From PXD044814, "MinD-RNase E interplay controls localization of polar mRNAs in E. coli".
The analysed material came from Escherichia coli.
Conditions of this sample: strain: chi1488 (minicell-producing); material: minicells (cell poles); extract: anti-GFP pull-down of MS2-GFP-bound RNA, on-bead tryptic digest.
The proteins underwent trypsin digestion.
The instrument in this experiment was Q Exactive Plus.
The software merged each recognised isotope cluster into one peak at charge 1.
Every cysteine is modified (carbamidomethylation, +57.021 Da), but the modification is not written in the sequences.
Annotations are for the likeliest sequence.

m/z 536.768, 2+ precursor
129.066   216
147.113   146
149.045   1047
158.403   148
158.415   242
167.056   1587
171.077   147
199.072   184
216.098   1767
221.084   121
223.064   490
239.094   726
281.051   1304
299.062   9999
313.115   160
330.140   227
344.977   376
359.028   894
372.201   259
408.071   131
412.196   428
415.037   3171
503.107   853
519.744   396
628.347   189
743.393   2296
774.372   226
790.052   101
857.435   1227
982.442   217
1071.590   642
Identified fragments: y1+ (147.113); y6+ (743.393); y6++ (372.201); y7+ (857.435); b2+ (216.098); b3+ (330.140); b2-NH3+ (199.072); b3-NH3+ (313.115)
Possible peptides: {"TNNPEQLEK": "strong"}
Mods: none
Elemental formula: C44H73N13O18
Theoretical neutral mass: 1071.5197 Da
Share of listed intensity explained: 21%
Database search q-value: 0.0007
Source protein: Protein HemY (hemY, P0ACB9)
Residues: 307-315
Precursor neutral mass: 1071.521 Da